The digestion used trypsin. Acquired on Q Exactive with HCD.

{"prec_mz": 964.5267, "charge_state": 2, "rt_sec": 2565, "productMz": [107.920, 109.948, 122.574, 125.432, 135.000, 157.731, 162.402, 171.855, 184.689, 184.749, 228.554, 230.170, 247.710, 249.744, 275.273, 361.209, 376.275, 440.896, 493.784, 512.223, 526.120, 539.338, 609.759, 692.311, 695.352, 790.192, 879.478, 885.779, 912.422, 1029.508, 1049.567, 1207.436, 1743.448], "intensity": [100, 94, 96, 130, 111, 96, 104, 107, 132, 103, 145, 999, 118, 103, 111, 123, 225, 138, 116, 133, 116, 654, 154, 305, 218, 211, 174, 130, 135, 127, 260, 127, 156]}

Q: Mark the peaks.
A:
376.275  y1
539.338  y2
879.478  y5
361.209  b1
692.311  b4
1049.567  b5
695.352  b8^2+
230.170  whole tag

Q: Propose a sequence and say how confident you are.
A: [TMT6plex]-MSEDK[TMT6plex]PQDYK[TMT6plex] (confidence 0.99)

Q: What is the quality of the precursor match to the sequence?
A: The m/z should be 964.5238 in theory, so the error is +3.1 ppm.

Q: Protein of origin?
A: Catenin beta 1 (CTNNB1, A0A5F9CH47), residues 622 to 631.

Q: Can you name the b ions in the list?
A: b1, b4, b5 and b8.